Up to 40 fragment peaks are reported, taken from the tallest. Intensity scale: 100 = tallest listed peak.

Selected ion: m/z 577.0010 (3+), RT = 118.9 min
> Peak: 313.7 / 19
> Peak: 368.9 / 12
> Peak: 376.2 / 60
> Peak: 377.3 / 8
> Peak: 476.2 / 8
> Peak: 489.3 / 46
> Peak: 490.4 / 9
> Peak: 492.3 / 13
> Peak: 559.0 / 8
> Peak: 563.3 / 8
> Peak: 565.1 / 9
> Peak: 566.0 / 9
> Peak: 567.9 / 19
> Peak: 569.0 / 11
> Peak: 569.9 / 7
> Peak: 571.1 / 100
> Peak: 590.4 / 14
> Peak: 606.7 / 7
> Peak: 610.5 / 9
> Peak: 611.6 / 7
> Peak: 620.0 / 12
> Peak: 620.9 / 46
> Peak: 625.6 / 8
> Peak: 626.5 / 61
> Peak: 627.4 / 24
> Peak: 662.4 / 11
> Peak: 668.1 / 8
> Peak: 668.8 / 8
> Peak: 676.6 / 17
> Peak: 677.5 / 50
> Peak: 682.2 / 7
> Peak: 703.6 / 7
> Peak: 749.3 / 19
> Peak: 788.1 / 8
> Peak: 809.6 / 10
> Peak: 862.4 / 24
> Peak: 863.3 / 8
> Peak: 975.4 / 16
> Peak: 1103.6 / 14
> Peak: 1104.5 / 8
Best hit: (tmt)-MDC(cam)LLLQHLK(tmt)
Chance of being right: 0.99
Calculated monoisotopic mass: 1727.9832 Da | Mass error: -1.2 ppm | Share of listed intensity explained: 66% | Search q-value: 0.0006 | Source protein: Actin-related protein 8 (ACTR8, Q9H981) | Location: 338-347
Matched peaks: 376.2 = y1 | 489.3 = y2 | 626.5 = y3 | 313.7 = y3 2+ | 476.2 = b2 | 749.3 = b4 | 862.4 = b5 | 975.4 = b6 | 1103.6 = b7 | 620.9 = b8 2+ | 677.5 = b9 2+ | 571.1 = parent-H2O 3+ | 377.3 = y1 13C | 490.4 = y2 13C | 863.3 = b5 13C | 1104.5 = b7 13C

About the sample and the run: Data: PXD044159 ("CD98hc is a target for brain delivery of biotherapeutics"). The sample comes from Homo sapiens. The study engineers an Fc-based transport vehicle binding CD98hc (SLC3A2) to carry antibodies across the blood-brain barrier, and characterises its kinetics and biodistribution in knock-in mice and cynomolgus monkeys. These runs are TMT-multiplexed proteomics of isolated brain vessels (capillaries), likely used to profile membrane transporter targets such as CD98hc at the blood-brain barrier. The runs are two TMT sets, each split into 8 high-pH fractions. Digestion was done with trypsin. Fragment spectra were generated by CID and measured on Orbitrap Fusion. Low-resolution MS/MS; allow 0.5 m/z on fragment masses.